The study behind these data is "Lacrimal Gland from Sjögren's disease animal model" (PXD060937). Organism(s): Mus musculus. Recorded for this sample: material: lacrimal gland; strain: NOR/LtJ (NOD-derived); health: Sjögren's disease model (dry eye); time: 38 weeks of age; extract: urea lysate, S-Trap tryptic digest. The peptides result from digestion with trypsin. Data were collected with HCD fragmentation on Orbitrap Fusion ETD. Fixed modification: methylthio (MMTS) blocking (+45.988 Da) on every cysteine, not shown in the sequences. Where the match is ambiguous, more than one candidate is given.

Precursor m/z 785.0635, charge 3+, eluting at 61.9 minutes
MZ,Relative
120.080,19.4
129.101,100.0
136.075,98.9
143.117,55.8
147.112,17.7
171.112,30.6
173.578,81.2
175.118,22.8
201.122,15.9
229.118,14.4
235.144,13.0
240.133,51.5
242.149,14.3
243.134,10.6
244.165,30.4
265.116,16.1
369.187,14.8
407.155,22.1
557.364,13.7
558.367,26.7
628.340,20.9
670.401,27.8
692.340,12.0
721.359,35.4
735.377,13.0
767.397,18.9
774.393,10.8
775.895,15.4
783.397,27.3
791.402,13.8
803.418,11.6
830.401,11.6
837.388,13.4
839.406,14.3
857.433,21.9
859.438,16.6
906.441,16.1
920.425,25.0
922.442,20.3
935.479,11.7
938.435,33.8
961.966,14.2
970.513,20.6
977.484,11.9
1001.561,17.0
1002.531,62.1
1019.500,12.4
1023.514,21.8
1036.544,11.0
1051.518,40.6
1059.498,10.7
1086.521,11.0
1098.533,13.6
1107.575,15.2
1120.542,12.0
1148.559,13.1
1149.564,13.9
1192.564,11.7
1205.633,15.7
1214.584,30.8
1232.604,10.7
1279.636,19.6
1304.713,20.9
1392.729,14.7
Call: GLQGTYQDVGNLHIGDAQLEKP [90%]
Modifications: none | Error: -1.0 ppm | Bond coverage: 7 of 21 | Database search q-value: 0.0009 | Source protein: B-cell antigen receptor complex-associated protein alpha chain (Cd79a, P11911) | Position in protein: 199-220 | Species: Mus musculus | Neutral mass: 2352.169 Da | Order taken from the database: Q3-Q7, D8-L12, G15-E20, K21-P22
Ions assigned: 136.075 is imm. Y, 143.117 is a2, 171.112 is b2, 244.165 is y2, 407.155 is internal-YQD, 692.340 is b13²⁺, 783.397 is y7-NH3, 803.418 is y15²⁺, 857.433 is y8, 970.513 is y9, 1019.500 is y19-NH3²⁺, 1107.575 is y10, 1148.559 is y21²⁺